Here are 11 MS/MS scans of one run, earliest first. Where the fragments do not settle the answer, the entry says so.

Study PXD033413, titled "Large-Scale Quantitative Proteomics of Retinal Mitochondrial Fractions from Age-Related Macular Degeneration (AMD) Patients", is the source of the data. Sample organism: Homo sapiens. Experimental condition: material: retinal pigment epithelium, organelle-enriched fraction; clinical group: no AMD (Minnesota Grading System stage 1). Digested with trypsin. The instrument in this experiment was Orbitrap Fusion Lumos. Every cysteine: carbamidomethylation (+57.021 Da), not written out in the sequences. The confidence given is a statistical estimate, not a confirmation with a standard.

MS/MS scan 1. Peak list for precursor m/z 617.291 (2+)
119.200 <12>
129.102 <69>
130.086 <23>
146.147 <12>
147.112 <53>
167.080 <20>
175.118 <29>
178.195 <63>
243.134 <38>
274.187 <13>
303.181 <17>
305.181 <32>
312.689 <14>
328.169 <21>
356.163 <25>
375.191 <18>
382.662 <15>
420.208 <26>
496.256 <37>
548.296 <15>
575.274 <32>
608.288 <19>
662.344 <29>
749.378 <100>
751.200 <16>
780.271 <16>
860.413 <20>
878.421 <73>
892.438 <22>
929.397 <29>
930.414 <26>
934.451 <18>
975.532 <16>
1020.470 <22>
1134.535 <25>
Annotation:
147.112,y1+
305.181,y3+
420.208,y4+
548.296,y5+
662.344,y6+
749.378,y7+
375.191,y7++
878.421,y8+
496.256,y9++
356.163,b3+
929.397,b8+
129.102,y1-H2O+
130.086,y1-NH3+
860.413,y8-H2O+
328.169,a3+
608.288,precursor-H2O++
243.134,internal-LE
Likeliest peptide: (-17.03)-QMLESNKDSAK (0.99)
Chemical formula: C50H84N14O20S
Share of listed intensity explained: 62%
Source protein: AP-3 complex subunit beta-1 (AP3B1, O00203)

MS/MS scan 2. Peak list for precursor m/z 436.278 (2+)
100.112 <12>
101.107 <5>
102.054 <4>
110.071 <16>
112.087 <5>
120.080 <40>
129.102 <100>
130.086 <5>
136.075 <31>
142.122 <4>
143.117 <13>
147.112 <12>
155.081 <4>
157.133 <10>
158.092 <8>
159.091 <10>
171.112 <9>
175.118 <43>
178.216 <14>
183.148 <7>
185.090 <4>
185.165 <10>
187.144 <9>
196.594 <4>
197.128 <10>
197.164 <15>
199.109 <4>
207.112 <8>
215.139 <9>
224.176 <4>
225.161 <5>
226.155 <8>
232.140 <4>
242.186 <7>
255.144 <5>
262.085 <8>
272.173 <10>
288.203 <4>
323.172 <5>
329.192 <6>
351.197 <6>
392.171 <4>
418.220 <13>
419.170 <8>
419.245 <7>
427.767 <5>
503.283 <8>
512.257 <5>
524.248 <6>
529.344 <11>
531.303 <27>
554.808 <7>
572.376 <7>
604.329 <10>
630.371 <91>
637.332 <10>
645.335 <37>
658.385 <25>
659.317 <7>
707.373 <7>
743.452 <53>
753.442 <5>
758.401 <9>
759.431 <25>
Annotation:
175.118,y1+
232.140,y2+
418.220,y3+
531.303,y4+
630.371,y5+
743.452,y6+
242.186,b2+
158.092,y1-NH3+
224.176,b2-H2O+
225.161,b2-NH3+
101.107,a1+
427.767,precursor-NH3++
112.087,immonium R-NH3
159.091,immonium W
Likeliest peptide: KIVLWGR (0.99)
Chemical formula: C42H70N12O8
Share of listed intensity explained: 32%
Source protein: Short-chain dehydrogenase/reductase 3 (DHRS3, O75911)

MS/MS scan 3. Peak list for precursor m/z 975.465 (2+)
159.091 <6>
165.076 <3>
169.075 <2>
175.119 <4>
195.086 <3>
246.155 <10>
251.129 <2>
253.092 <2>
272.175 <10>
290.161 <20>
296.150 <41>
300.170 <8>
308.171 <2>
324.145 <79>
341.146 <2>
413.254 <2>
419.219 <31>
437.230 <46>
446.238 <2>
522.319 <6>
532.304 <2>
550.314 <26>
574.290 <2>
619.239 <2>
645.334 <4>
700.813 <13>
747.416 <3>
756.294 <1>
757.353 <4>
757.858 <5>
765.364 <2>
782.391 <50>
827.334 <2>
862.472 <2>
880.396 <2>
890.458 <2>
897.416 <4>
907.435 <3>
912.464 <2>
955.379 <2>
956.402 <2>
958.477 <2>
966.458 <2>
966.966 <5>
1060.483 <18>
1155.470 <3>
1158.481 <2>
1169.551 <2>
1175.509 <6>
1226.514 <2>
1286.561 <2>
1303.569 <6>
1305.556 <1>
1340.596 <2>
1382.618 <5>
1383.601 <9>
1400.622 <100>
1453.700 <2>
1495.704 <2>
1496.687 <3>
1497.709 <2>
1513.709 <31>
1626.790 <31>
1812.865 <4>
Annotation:
175.119,y1+
246.155,y2+
446.238,y4+
574.290,y5+
645.334,y6+
782.391,y7+
897.416,y8+
1060.483,y9+
1175.509,y10+
1303.569,y11+
1400.622,y12+
700.813,y12++
1513.709,y13+
757.353,y13++
1626.790,y14+
1812.865,y15+
324.145,b2+
437.230,b3+
550.314,b4+
890.458,b7+
765.364,y7-NH3+
880.396,y8-NH3+
1158.481,y10-NH3+
1382.618,y12-H2O+
1383.601,y12-NH3+
1495.704,y13-H2O+
1496.687,y13-NH3+
419.219,b3-H2O+
532.304,b4-H2O+
296.150,a2+
522.319,a4+
966.458,precursor-H2O++
253.092,internal-DH
272.175,internal-WI-CO
300.170,internal-WI
341.146,internal-PQD
413.254,internal-WIL
619.239,internal-PQDYD
756.294,internal-PQDYDH
159.091,immonium W
757.858,y13++ 13C
Likeliest peptide: HWILPQDYDHAQAEAR (0.99)
Chemical formula: C87H124N26O26
Share of listed intensity explained: 89%
Source protein: Reticulocalbin-1 (RCN1, Q15293)

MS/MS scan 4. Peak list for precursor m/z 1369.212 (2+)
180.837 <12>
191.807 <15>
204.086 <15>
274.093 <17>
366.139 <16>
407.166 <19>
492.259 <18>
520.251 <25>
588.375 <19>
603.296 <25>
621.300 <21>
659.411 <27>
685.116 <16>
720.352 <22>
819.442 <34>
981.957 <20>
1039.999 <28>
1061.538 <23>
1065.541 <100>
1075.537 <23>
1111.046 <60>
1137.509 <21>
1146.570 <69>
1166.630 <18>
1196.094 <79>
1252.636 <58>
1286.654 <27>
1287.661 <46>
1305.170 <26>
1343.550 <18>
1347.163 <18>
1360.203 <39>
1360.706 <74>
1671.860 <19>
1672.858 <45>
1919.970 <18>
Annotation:
588.375,y6+
659.411,y7+
407.166,b4+
520.251,b5+
621.300,b6+
819.442,b8+
1286.654,b12+
1039.999,b19++
1075.537,b20++
1111.046,b21++
1146.570,b22++
1196.094,b23++
1252.636,b24++
1305.170,y25-NH3++
603.296,b6-H2O+
1287.661,b25-NH3++
492.259,a5+
1360.203,precursor-H2O++
1360.706,precursor-NH3++
Likeliest peptide: (-17.03)-QGTHITVVSHSRPVGHCLEAAAVLSK (0.90)
Chemical formula: C118H193N37O36S
Share of listed intensity explained: 63%
Source protein: Pyruvate dehydrogenase E1 component subunit beta, mitochondrial (PDHB, P11177)

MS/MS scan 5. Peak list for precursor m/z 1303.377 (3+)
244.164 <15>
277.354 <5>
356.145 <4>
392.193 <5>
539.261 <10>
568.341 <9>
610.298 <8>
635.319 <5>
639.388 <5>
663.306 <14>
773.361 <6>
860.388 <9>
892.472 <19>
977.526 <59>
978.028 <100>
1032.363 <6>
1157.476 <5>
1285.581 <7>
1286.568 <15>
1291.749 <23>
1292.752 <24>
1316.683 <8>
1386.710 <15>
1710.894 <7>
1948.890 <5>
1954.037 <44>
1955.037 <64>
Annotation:
978.028,y19++
1954.037,b16+
977.526,b16++
1955.037,b16+ 13C
Likeliest peptide: RIM(+15.99)ESRILTFLETYLASGHQKPLPTVPGGLSPVQR (0.60)

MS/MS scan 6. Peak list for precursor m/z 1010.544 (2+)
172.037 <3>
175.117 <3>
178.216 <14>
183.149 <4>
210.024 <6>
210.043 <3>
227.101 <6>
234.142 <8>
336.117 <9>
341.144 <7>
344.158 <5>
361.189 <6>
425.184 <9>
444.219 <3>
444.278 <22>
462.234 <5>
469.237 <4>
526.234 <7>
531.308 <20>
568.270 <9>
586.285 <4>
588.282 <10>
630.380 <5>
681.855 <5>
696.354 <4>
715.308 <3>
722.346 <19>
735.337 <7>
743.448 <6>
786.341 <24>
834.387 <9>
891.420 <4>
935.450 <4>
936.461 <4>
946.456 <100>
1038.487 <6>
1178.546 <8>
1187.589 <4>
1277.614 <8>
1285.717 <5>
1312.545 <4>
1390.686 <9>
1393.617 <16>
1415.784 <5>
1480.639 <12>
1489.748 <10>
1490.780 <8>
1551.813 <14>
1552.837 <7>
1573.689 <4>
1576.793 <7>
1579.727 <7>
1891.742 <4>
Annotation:
234.142,y2+
444.278,y4+
531.308,y5+
630.380,y6+
341.144,b4+
469.237,b5+
735.337,b7+
935.450,b9+
1178.546,b11+
1277.614,b12+
1390.686,b13+
1489.748,b14+
1576.793,b15+
588.282,b6-H2O+
444.219,internal-VTGW
936.461,b9+ 13C
Likeliest peptide: GGPEKHEVTGWVLVSPLSK (0.99)
Chemical formula: C92H146N24O27
Share of listed intensity explained: 27%
Source protein: Insulin-like growth factor-binding protein 7 (IGFBP7, Q16270)

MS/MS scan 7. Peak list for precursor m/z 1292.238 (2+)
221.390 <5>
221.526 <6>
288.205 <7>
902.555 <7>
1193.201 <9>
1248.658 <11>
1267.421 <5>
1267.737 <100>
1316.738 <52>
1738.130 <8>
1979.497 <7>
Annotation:
288.205,y2+
1316.738,y12+
1267.737,b13+
Likeliest peptide: VSGAVATAVLWVLAALLAM(+15.99)PVM(+15.99)VLR (0.60)

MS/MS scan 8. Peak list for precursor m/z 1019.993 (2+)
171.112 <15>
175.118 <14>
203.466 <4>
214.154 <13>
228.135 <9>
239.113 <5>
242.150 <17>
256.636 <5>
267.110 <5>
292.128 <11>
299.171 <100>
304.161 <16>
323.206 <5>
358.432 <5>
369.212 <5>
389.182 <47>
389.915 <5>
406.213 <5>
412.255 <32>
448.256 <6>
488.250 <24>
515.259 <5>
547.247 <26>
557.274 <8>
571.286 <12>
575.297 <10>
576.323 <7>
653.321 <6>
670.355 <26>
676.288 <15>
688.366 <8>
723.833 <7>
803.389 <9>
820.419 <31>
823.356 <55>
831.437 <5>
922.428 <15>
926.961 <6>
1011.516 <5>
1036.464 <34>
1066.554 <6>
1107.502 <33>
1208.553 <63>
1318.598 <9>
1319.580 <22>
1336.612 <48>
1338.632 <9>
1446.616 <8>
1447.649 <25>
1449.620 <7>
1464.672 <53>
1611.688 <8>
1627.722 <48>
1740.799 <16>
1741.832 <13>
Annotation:
175.118,y1+
304.161,y2+
547.247,y4+
676.288,y5+
823.356,y6+
922.428,y7+
1036.464,y8+
1107.502,y9+
1208.553,y10+
1336.612,y11+
1464.672,y12+
1627.722,y13+
1740.799,y14+
171.112,b2+
299.171,b3+
412.255,b4+
831.437,b7+
1318.598,y11-H2O+
1319.580,y11-NH3+
1447.649,y12-NH3+
723.833,y12-H2O++
214.154,internal-QL-CO
228.135,internal-VQ
242.150,internal-QL
292.128,internal-YQ
Likeliest peptide: AVQLYQQTANVFENEER (0.99)
Chemical formula: C88H135N25O31
Share of listed intensity explained: 70%
Source protein: Gamma-soluble NSF attachment protein (NAPG, Q99747)

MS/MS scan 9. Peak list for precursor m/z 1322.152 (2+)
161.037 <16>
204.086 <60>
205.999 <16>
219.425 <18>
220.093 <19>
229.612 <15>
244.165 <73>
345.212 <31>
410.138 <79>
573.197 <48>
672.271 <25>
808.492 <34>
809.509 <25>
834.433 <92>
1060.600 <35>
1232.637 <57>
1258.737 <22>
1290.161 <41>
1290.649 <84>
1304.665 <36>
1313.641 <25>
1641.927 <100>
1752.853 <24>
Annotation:
244.165,y2+
345.212,y3+
834.433,y8+
1060.600,y10+
1641.927,y15+
410.138,b3+
573.197,b4+
672.271,b5+
1313.641,precursor-NH3++
Likeliest peptide: DFM(+15.99)YVSQDPKDQLLLGPTYATPK (0.90)
Chemical formula: C120H183N27O38S
Share of listed intensity explained: 52%
Source protein: Trifunctional enzyme subunit beta, mitochondrial (HADHB, P55084)

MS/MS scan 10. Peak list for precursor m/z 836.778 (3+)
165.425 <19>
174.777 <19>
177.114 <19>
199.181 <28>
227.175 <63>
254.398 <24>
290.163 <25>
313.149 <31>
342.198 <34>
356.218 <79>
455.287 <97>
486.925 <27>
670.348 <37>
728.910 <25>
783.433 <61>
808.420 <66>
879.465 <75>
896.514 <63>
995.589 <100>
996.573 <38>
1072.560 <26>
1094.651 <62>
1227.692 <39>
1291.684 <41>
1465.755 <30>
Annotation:
808.420,y7+
879.465,y8+
1291.684,y12+
1465.755,y14+
227.175,b2+
356.218,b3+
455.287,b4+
1227.692,y12-CH4SO+
199.181,a2+
313.149,internal-PSQ
Likeliest peptide: LLEVIPSQYSSPTTIATVM(+15.99)NLSK (0.90)
Chemical formula: C111H186N26O37S
Share of listed intensity explained: 49%
Source protein: Peroxisomal bifunctional enzyme (EHHADH, Q08426)

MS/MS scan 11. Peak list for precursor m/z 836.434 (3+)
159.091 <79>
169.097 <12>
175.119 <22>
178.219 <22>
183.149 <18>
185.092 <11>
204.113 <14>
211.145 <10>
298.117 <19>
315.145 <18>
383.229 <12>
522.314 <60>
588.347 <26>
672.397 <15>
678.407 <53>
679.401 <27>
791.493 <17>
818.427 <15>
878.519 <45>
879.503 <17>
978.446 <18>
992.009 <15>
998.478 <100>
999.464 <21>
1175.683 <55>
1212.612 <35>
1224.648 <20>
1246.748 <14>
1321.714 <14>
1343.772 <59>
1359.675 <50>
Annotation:
175.119,y1+
522.314,y4+
678.407,y6+
791.493,y7+
878.519,y8+
1175.683,y11+
588.347,y11++
1246.748,y12+
1343.772,y13+
672.397,y13++
978.446,b8+
169.097,internal-PA
183.149,internal-PL-CO
185.092,internal-PS
211.145,internal-PL
159.091,immonium W
Likeliest peptide: M(+15.99)EPLWTGFWPAPSLSLGVPLHR (0.90)
Chemical formula: C119H175N29O29S
Share of listed intensity explained: 56%
Source protein: RUS family member 1 (RUSF1, Q96GQ5)